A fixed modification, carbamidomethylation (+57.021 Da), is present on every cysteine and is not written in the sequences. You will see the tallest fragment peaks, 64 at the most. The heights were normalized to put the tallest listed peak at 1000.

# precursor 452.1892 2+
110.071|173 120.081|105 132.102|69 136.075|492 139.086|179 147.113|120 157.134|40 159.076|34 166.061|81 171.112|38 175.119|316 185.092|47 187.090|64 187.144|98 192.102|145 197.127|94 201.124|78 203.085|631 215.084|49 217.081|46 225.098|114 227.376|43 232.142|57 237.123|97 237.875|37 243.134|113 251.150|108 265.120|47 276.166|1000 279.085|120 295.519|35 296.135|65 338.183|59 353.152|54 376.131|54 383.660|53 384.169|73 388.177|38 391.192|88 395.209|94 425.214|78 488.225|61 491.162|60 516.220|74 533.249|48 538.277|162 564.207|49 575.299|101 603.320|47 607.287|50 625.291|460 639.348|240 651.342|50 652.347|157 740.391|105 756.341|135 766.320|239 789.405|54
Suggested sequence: M[+15.9949]MSFDTR
Estimated probability: 90%
Also possible: MM[+15.9949]SFDTR (5%)
Formula: C36H58N10O13S2
Explained intensity: 31%
Cleavages seen: 5 of 6
Neutral mass: 902.364 Da
Order taken from the database: S3-F4
Fragment ions, taking the likeliest candidate: immonium F 120.081 | y1 175.119 | b2-CH4SO 215.084 | y2 276.166 | b2 279.085 | y3 391.192 | y5-H2O 607.287 | y5 625.291 | y6 756.341

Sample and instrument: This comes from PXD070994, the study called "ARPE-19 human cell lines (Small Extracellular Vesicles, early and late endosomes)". Taxon: Homo sapiens. Sample details: strain: ARPE-19; material: late endosomes; genotype: wild type. Protein digestion was performed with trypsin. Spectra from Q Exactive HF.